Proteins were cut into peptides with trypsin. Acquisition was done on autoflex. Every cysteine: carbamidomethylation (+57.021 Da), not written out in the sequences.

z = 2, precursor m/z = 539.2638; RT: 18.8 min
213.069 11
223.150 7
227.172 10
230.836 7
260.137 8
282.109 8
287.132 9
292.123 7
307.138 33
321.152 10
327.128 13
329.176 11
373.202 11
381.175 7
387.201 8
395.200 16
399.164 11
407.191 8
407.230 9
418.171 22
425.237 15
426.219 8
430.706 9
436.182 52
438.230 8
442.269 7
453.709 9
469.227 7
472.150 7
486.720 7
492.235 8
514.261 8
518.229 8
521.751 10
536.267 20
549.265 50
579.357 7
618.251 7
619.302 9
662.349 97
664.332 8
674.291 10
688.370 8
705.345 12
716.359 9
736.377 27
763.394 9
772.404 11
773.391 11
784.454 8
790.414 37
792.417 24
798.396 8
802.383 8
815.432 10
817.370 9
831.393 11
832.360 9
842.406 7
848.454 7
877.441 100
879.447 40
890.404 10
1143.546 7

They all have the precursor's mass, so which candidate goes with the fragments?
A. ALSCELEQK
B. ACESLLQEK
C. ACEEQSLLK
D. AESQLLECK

D: AESQLLECK. Ion types: b and y; matched: 0 for A, 1 for B, 0 for C and 6 for D.

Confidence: 0.99
Peak annotations: 227.17 int(LL), 307.14 y2, 329.18 int(SQL), 418.17 y3-H2O, 430.71 y7-NH3(2+), 436.18 y3, 549.27 y4, 662.35 y5, 772.40 y6-H2O, 773.39 y6-NH3, 790.41 y6, 877.44 y7